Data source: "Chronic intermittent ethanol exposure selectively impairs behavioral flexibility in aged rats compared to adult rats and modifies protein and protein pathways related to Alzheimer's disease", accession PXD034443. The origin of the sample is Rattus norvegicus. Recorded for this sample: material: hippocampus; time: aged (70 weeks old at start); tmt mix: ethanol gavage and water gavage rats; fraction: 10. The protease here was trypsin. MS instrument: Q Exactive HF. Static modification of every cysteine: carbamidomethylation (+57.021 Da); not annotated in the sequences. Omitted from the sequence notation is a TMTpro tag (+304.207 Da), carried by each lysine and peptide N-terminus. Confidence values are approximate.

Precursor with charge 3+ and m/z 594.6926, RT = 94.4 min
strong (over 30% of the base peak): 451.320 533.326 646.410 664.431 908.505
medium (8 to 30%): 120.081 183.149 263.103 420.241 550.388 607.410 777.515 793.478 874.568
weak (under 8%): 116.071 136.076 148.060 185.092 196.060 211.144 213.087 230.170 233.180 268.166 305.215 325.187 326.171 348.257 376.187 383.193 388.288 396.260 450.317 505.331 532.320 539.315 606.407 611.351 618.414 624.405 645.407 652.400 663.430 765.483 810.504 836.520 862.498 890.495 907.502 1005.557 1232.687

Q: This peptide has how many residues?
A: Number of residues: 11.

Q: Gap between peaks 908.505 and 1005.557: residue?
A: The gap amounts to 97.052; the matching residue is proline (P) at residue mass 97.053.

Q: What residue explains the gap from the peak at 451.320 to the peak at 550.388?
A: Gap 99.068: valine (V), residue mass 99.068.

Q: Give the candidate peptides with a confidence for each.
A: DLLFDPLGGVK
P(correct): 0.99

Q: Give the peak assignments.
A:
120.08 F immonium
183.15 internal PL-CO
185.09 internal DP-CO
211.14 internal PL
213.09 internal DP
263.10 internal FD
268.17 internal PLG
305.22 whole tag
325.19 internal PLGG
326.17 internal DPL
376.19 internal LFD
383.19 internal DPLG
420.24 b1
451.32 y1
505.33 a2
533.33 b2
550.39 y2
607.41 y3
618.41 a3
646.41 b3
664.43 y4
765.48 a4
777.52 y5
793.48 b4
874.57 y6
890.50 b5-H2O
908.51 b5
1005.56 b6
1232.69 b9